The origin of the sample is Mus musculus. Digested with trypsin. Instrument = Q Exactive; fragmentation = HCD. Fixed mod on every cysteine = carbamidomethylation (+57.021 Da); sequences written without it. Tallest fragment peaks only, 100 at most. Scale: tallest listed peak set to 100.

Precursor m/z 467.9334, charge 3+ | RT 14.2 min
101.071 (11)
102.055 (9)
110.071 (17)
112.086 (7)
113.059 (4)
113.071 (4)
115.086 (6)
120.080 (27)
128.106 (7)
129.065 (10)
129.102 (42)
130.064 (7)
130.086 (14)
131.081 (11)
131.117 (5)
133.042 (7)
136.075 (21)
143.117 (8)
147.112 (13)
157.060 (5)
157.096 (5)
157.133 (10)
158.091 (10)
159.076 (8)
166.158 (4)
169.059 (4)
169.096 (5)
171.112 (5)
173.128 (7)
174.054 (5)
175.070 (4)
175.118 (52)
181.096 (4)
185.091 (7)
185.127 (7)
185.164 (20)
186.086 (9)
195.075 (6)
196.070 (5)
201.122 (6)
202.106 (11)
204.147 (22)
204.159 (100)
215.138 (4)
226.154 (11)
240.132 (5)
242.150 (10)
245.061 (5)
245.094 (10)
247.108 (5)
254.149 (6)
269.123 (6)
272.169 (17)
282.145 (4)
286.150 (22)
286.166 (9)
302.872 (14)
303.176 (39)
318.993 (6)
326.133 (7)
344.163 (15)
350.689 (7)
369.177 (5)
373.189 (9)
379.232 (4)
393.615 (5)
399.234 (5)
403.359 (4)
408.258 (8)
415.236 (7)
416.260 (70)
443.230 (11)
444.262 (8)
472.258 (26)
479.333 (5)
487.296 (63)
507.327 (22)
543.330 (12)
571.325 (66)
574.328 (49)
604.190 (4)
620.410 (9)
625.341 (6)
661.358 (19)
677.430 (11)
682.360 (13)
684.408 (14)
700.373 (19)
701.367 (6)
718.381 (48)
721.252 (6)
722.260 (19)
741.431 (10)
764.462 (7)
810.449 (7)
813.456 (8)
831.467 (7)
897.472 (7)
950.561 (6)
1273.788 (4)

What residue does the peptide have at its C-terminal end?
R, arginine.

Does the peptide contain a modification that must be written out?
Yes, the peptide carries oxidation on M3.

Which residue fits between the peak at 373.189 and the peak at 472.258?
Delta = 99.069; match: valine (V) (residue mass 99.068).

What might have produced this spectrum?
KPM(ox)VVLGSSALQR (99%)

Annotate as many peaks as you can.
175.118 y1
303.176 y2
416.260 y3
487.296 y4
574.328 y5
661.358 y6
718.381 y7
831.467 y8
226.154 b2
373.189 b3
472.258 b4
571.325 b5
286.166 b5^2+
684.408 b6
741.431 b7
158.091 y1-NH3
286.150 y2-NH3
399.234 y3-NH3
700.373 y7-H2O
350.689 y7-H2O^2+
813.456 y8-H2O
408.258 b4-CH4SO
507.327 b5-CH4SO
620.410 b6-CH4SO
677.430 b7-CH4SO
764.462 b8-CH4SO
810.449 b8-H2O
444.262 a4
543.330 a5
131.081 internal SA-CO
143.117 internal LG-CO
157.060 internal SS-H2O
157.133 internal AL-CO
159.076 internal SA
171.112 internal LG
175.070 internal SS
185.127 internal AL
242.150 internal LQ
245.094 internal PM(ox)
247.108 internal M(ox)V
344.163 internal PM(ox)V
443.230 internal PM(ox)VV
101.071 imm. Q
112.086 imm. R-NH3

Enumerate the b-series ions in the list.
b2, b3, b4, b5, b6 and b7.

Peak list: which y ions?
y1, y2, y3, y4, y5, y6, y7 and y8.

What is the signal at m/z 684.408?
Ion b6 is the peak at m/z 684.408: the first 6 residues (KPMVVL), charge 1+.

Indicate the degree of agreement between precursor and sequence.
The error is -1.9 ppm, given a calculated m/z of 467.9343.